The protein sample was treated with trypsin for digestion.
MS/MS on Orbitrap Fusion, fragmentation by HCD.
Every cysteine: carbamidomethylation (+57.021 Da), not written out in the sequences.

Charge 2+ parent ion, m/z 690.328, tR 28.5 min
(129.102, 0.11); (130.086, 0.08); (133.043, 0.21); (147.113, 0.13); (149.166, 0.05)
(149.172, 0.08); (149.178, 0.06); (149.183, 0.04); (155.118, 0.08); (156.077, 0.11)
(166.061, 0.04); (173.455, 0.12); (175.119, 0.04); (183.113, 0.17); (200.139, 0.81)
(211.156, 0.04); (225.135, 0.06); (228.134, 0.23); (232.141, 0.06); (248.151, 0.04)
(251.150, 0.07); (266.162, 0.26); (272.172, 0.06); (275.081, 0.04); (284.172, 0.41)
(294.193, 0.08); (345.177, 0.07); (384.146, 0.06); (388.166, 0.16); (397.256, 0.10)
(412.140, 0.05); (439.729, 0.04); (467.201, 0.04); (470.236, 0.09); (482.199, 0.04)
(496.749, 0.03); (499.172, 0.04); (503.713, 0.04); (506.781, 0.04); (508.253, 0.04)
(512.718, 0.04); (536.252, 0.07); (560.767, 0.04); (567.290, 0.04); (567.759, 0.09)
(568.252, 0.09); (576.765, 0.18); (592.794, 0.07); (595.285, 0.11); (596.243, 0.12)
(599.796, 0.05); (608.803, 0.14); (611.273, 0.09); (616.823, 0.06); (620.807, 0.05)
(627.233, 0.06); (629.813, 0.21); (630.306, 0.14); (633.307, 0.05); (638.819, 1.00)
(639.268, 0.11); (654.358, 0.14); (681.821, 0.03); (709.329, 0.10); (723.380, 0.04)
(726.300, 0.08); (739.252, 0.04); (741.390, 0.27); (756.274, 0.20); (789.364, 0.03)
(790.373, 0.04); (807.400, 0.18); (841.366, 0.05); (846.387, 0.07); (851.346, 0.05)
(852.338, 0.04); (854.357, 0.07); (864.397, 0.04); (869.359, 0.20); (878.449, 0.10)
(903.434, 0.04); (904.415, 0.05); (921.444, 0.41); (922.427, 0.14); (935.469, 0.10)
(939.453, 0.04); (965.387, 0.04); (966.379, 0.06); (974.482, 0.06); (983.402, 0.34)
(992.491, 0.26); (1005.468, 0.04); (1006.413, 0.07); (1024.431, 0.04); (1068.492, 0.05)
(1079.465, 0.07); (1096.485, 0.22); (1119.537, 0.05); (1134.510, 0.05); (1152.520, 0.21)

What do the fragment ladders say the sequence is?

For precursor m/z 690.328 and charge 2+: neutral mass 1378.641 Da.

y series, read from the C-terminus, beginning at water plus a proton (19.018):
y1 147.113: +128.095 = K
y2 284.172: +137.059 = H
y3 397.256: +113.084 = L/I
y(n) 654.358: +257.102 = perhaps A + W, or C(+57.02) + P, or E + Q (order unknown)
y(n) 741.390: +87.032 = S
y(n) 878.449: +137.059 = H
y(n) 935.469: +57.020 = G
y(n) 992.491: +57.022 = G
y(n) 1152.520: +160.029 = C(+57.02)
Intact peptide (MH+) less the final y ion: 227.13 = perhaps A + R, or L/I + N, or Q + V (order unknown)

The b ions, taken from the N-terminus, build up from a proton (1.007):
b2 228.134: +227.127 = perhaps A + R, or L/I + N, or Q + V (order unknown)
b3 388.166: +160.032 = C(+57.02)
b(n) 639.268: +251.102 = perhaps H + N (order unknown)
b(n) 726.300: +87.032 = S
b(n) 854.357: +128.057 = perhaps Q, or A + G (order unknown)
b(n) 983.402: +129.045 = E
b(n) 1096.485: +113.083 = L/I
(MH+ - H2O) less the final b ion: 265.15 = perhaps H + K (order unknown)

These singly charged ions give only part of the sequence: [227.127 Da]CGGHS[128.057 Da]ELHK. I and L are not distinguished.

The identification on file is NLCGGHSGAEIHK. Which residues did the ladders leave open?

227.127 Da is NL, whose residues add up to 227.127.
128.057 Da is GA, whose residues add up to 128.059.
Calculated mass 1378.641 Da; observed 1378.641 Da.

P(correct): 0.99
Explained peaks: y1 147.113, y2 284.172, y3 397.256, y6 654.358, y7 741.390, y8 878.449, y8^2 439.729, y9 935.469, y10 992.491, y10^2 496.749, y11 1152.520, y11^2 576.765, y12^2 633.307, b2 228.134, b3 388.166, b6 639.268, b7 726.300, b9 854.357, b10 983.402, b11 1096.485, y1-18 129.102, y1-17 130.086, y2-18 266.162, y7-18 723.380, y10-18 974.482, y11-18 1134.510, y11-18^2 567.759, y11-17^2 568.252, b10-18 965.387, b10-17 966.379, b11-17 1079.465, a2 200.139, a6 611.273, a11 1068.492, precursor-17^2 681.821, int IH 251.150, int CGG 275.081, int CGGH 412.140, immonium C(cam) 133.043